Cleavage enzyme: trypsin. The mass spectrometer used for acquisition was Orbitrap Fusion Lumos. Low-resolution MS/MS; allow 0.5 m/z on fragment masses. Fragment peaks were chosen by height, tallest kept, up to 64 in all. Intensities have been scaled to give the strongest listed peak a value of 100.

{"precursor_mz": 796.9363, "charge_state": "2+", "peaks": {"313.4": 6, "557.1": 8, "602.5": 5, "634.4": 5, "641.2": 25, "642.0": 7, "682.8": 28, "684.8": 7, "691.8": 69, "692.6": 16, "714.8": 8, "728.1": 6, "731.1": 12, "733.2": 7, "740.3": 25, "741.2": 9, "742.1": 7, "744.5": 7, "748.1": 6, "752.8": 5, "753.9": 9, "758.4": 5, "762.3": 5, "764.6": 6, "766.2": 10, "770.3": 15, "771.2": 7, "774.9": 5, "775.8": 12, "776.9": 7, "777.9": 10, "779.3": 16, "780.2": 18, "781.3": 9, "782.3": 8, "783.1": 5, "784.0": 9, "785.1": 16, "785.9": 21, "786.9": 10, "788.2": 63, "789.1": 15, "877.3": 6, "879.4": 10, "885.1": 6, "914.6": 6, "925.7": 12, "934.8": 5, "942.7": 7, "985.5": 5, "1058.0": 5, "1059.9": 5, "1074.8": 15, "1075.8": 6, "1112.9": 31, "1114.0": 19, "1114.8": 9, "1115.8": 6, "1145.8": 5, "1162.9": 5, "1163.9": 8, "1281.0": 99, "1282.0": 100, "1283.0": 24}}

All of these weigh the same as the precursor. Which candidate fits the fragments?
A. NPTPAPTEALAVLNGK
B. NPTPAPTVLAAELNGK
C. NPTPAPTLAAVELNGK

Best fit: A
Matched b and y ions stand at 12 for A, 9 for B and 10 for C.

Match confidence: 99%
Fragment annotation:
313.4	b3
557.1	y11++
641.2	y13++
682.8	y14-H2O++
691.8	y14++
714.8	y7
731.1	y15-H2O++
740.3	y15++
785.9	y8
786.9	y8 13C
788.2	p-H2O++
914.6	y9
1112.9	y11
1114.0	y11 13C
1145.8	b12-NH3
1162.9	b12
1281.0	y13
1282.0	y13 13C